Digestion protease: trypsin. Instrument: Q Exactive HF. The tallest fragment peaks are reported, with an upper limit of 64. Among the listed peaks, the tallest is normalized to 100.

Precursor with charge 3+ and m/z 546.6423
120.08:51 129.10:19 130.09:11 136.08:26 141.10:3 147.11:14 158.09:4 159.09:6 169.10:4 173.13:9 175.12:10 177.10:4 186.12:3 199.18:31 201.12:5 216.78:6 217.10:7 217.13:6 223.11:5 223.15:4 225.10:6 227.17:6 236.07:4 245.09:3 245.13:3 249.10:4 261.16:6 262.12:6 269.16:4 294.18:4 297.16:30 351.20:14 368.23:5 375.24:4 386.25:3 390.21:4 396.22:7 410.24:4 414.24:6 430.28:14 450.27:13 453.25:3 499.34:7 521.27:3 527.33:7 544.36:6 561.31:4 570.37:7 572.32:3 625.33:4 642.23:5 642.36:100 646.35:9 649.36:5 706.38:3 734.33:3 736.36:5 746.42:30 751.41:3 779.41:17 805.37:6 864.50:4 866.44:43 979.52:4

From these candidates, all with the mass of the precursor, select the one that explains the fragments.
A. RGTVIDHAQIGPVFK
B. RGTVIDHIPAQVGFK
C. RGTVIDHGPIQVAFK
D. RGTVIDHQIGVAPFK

Option B, RGTVIDHIPAQVGFK. Matched b and y ions stand at 9 for A, 12 for B, 9 for C and 9 for D.

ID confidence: 99%
Identified fragments: 147.11 is y1, 294.18 is y2, 351.20 is y3, 450.27 is y4, 649.36 is y6, 746.42 is y7, 158.09 is b3++, 414.24 is b4, 527.33 is b5, 642.36 is b6, 779.41 is b7, 390.21 is b7++, 129.10 is y1-H2O, 130.09 is y1-NH3, 561.31 is y5-NH3, 979.52 is y9-NH3, 625.33 is b6-NH3, 386.25 is a4, 499.34 is a5, 141.10 is PA-CO internal, 169.10 is PA internal, 173.13 is TV-CO internal, 201.12 is TV internal, 297.16 is PAQ internal, 396.22 is PAQV internal, 410.24 is IPAQ internal, 453.25 is PAQVG internal, 120.08 is immonium F